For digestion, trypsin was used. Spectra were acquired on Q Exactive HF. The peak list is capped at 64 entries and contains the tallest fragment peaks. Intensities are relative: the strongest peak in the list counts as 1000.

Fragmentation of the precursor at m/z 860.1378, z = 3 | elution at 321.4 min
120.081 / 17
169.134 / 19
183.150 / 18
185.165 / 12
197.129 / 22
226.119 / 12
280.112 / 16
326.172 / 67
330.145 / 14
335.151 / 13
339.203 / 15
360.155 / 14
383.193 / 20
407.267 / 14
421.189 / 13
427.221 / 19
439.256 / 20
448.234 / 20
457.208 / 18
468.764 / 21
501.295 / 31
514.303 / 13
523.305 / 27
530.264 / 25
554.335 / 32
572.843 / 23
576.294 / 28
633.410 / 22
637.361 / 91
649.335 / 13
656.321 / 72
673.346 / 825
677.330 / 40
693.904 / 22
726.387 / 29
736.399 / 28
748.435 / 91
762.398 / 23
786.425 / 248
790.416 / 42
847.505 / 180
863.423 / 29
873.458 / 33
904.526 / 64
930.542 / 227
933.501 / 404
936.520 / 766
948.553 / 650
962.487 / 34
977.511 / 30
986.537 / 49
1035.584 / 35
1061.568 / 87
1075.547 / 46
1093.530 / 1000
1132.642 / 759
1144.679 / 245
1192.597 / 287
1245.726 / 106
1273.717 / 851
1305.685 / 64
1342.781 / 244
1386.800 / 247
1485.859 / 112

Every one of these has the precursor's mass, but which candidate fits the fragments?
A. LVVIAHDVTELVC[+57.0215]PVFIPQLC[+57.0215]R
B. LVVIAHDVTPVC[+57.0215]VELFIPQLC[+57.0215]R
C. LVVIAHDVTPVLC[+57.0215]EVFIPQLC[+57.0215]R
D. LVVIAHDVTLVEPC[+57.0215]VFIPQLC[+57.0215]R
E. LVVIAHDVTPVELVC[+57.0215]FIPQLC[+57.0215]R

E; LVVIAHDVTPVELVC[+57.0215]FIPQLC[+57.0215]R. Matched b and y ions per candidate: 10 for A, 13 for B, 13 for C, 13 for D and 21 for E.

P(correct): 99%
Peak assignments:
m/z 120.081: Imm-F
m/z 169.134: int PV-CO
m/z 185.165: a2
m/z 197.129: int PV
m/z 226.119: int PQ
m/z 326.172: int PVE
m/z 335.151: y2
m/z 339.203: int IPQ
m/z 421.189: int C[+57.0215]FI
m/z 427.221: int TPVE
m/z 439.256: int PVEL
m/z 448.234: y3
m/z 514.303: b10-H2O++
m/z 523.305: b10++
m/z 572.843: b11++
m/z 576.294: y4
m/z 633.410: b6
m/z 637.361: b12++
m/z 656.321: y5-NH3
m/z 673.346: y5
m/z 693.904: b13++
m/z 748.435: b7
m/z 786.425: y6
m/z 847.505: b8
m/z 930.542: b9-H2O
m/z 933.501: y7
m/z 948.553: b9
m/z 1093.530: y8
m/z 1144.679: b11
m/z 1192.597: y9
m/z 1273.717: b12
m/z 1305.685: y10
m/z 1386.800: b13
m/z 1485.859: b14
Further peaks fit a co-eluting peptide: ETFPLPVPGEVFFLK [z=2] - y3 407.267, y4 554.335, y8 936.520, y9 1035.584, y10 1132.642, y11 1245.726, y12 1342.781